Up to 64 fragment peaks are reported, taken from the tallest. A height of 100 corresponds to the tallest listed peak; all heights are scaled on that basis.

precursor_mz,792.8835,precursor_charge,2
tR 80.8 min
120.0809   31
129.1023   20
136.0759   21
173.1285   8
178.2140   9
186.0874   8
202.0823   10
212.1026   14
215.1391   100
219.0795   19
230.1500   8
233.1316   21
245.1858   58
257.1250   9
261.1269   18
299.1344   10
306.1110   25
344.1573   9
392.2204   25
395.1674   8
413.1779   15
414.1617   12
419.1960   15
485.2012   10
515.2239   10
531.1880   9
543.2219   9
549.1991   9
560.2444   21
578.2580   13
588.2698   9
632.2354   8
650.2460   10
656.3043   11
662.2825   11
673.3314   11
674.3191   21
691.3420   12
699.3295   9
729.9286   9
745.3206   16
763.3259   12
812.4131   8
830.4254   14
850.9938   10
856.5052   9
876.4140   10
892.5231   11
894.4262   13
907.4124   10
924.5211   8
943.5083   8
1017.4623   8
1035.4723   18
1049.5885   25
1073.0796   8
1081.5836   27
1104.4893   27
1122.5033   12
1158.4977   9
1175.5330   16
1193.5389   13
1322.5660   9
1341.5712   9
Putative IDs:
1. AANSSFLTDGASAM(+15.99)LI (confident, 99%)
Modifications: oxidation on M14; Calculated monoisotopic mass: 1583.7501 Da; Error: +1.5 ppm; Bonds covered: 9 of 15; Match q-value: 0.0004; From protein: Trifunctional enzyme subunit beta, mitochondrial (HADHB, P55084); Organism: Homo sapiens; Order not fixed by the main ion series: A1-N3, S5-F6, T8-D9, G10-A11
Fragment matches: y2 +LI 245.1858, y3 +M(+15.99) 392.2204, y9 894.4262, b3 +AAN 257.1250, b4 +S 344.1573, b6 +SF 578.2580, b7 +L 691.3420, b9 +TD 907.4124, b11 +GA 1035.4723, b12 +S 1122.5033, b13 +A 1193.5389, y9-CH4SO 830.4254, y9-H2O 876.4140, y10-CH4SO 943.5083, b5-H2O 413.1779, b5-NH3 414.1617, b6-H2O 560.2444, b7-H2O 673.3314, b7-NH3 674.3191, b11-H2O 1017.4623, b12-H2O 1104.4893, b13-H2O 1175.5330, b14-H2O 1322.5660, internal SAM(+15.99) 306.1110, internal SAM(+15.99)L 419.1960, imm. F 120.0809

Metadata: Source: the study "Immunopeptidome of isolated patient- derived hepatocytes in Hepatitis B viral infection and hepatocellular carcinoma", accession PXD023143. Organism: Homo sapiens. Recorded for this sample: extract: HLA-I bound peptides (immunoprecipitation). Measurement was carried out with no protease digestion. Measured on Orbitrap Fusion Lumos (HCD).